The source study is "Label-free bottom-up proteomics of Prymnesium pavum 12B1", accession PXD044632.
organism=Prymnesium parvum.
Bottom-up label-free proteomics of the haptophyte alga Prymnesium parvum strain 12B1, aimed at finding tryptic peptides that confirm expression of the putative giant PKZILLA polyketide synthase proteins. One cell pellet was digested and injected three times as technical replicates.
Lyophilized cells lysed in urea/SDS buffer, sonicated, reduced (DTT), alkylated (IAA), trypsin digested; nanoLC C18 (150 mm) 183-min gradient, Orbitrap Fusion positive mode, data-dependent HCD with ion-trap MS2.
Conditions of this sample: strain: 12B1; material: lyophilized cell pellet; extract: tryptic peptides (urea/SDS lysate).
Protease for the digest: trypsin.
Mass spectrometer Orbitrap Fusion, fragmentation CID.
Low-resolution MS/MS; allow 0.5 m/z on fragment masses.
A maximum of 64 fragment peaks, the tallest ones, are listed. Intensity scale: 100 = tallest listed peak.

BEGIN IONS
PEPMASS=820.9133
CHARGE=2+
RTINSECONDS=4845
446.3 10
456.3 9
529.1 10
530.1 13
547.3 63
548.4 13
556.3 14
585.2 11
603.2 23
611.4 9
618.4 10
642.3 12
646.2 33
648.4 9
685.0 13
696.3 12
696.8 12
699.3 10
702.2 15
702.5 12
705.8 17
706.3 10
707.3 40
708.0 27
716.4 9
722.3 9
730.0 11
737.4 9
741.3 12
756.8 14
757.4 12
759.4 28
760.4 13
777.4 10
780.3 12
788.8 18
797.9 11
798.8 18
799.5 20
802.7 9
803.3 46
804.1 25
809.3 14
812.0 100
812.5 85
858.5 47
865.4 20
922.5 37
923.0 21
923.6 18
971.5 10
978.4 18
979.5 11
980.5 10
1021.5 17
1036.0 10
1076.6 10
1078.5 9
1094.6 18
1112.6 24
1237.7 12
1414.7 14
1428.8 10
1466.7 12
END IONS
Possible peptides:
- QQFSEVYLVTNANK	99%
Chemical formula: C73H113N19O24
Monoisotopic mass: 1639.8206 Da
Precursor mass error: -5.2 ppm
Matched intensity: 35%
Bonds covered: 7 of 13
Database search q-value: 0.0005
From protein: GHMP kinase N-terminal domain-containing protein (AB1Y20_001671, A0AB34KCB5)
Neutral mass: 1639.812 Da
Residues the ladder does not order: Q1-F3, S4-E5, N11-K14
Annotated peaks: y4 at 446.3; y5 at 547.3; y6 at 646.2; y7 at 759.4; y8 at 922.5; y9 at 1021.5; y11 at 1237.7; b9 at 1094.6; b5-NH3 at 603.2; b7-NH3 at 865.4; b8-NH3 at 978.4; b9-H2O at 1076.6; precursor-H2O²⁺ at 812.0; y5 iso1 at 548.4; y7 iso1 at 760.4; b8-NH3 iso1 at 979.5